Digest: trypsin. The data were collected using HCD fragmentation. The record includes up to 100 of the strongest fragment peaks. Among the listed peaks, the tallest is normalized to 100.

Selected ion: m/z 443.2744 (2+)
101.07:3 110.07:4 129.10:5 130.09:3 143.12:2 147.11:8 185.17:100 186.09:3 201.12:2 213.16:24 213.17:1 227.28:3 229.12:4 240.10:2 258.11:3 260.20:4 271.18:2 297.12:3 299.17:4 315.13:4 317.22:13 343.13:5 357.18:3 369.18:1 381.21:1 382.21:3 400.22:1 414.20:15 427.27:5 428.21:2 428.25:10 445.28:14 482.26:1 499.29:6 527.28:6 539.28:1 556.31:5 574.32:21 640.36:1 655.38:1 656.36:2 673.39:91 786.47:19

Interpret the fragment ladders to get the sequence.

Precursor m/z 443.2744 at 2+ works out to 884.534 Da neutral mass.

Reading the y ions from the C-terminus, with water plus a proton (19.018) as the start:
y1 147.11: +128.09 = K
y2 260.20: +113.09 = L/I
y3 317.22: +57.02 = G
y4 445.28: +128.06 = Q
y5 574.32: +129.04 = E
y6 673.39: +99.07 = V
y7 786.47: +113.08 = L/I
The gap from the last y ion to the whole peptide (MH+) is 99.07, which corresponds to V

Record: peptide VIVEQGIK, matched; mass 884.533 Da, calculated. The masses do not tell L from I, so that choice is not read from the ladders.

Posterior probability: 99%
Peaks accounted for: 101.07 = immonium Q, 129.10 = y1-H2O, 130.09 = y1-NH3, 147.11 = y1, 185.17 = a2, 186.09 = internal QG, 201.12 = internal VE-CO, 213.16 = b2, 229.12 = internal VE, 240.10 = internal EQ-H2O, 258.11 = internal EQ, 260.20 = y2, 297.12 = internal EQG-H2O, 299.17 = internal QGI, 315.13 = internal EQG, 317.22 = y3, 357.18 = internal VEQ, 414.20 = internal VEQG, 427.27 = y4-H2O, 428.21 = internal EQGI, 428.25 = y4-NH3, 445.28 = y4, 556.31 = y5-H2O, 574.32 = y5, 655.38 = y6-H2O, 656.36 = y6-NH3, 673.39 = y6, 786.47 = y7